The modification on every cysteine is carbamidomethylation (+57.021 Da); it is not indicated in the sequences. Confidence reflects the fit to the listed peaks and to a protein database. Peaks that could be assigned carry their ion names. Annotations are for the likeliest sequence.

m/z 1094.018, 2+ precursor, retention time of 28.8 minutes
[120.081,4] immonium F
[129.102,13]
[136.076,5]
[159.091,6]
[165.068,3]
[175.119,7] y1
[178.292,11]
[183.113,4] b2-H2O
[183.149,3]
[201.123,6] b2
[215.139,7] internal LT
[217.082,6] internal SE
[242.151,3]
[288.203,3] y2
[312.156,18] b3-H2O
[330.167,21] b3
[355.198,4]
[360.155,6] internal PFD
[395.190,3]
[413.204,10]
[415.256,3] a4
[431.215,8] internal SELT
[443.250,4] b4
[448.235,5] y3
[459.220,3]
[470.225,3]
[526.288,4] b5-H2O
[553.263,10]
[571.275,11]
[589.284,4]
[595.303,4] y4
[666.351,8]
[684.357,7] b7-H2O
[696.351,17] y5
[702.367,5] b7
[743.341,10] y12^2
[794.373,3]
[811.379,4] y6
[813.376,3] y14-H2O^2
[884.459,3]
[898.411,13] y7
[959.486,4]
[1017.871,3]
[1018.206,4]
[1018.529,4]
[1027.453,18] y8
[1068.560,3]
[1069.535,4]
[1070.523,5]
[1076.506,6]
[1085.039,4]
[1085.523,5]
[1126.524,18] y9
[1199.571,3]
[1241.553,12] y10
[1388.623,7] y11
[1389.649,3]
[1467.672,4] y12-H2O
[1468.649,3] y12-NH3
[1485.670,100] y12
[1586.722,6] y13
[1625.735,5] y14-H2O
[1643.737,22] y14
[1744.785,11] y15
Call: ISELTGTPFDVESDTFCLR
Assignment confidence: very strong
Modified residues: only the fixed ones
Elemental formula: C95H147N23O34S
Theoretical neutral mass: 2186.0202 Da
Intensity explained: 71%
Backbone bonds with an ion: 17 of 18
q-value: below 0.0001
Source protein: Dynein axonemal heavy chain 8 (Dnah8, Q91XQ0)
Protein positions: 1606-1624
Taxon: Mus musculus

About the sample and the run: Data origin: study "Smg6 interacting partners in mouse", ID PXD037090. The sample is from Mus musculus. Protein digestion was performed with trypsin. Instrument: LTQ Orbitrap Elite (fragmentation by HCD).